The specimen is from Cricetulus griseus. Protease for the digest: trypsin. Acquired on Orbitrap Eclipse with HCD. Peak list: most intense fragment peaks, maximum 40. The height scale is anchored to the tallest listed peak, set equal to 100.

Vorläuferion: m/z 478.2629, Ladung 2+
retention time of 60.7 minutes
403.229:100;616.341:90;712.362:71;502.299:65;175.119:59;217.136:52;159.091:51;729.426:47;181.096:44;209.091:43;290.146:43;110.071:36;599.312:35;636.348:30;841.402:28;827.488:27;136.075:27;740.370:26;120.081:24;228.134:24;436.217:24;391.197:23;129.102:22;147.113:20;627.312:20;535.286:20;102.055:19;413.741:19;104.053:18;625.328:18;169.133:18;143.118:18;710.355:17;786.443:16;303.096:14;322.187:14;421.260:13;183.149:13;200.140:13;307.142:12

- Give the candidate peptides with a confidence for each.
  {"EPLNVLDR": 0.99}

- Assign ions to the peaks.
  a_1 at 102.055, y_1 at 175.119, internal LN-CO at 200.140, b_2-H2O at 209.091, internal LN at 228.134, y_2 at 290.146, y_3 at 403.229, y_7(2+) at 413.741, b_4-H2O at 436.217, y_4 at 502.299, b_5-H2O at 535.286, y_5-NH3 at 599.312, y_5 at 616.341, y_6 at 729.426

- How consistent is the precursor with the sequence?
  The m/z calculates to 478.2640, so the error is -2.3 ppm.

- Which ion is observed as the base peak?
  m/z 403.229 is y_3: the last 3 residues (LDR), charge 1+.

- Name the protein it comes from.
  Small ribosomal subunit protein mS27 (Mrps27, G3HIT8), residues 278 to 285.

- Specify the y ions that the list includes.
  y1, y2, y3, y4, y5, y6 and y7.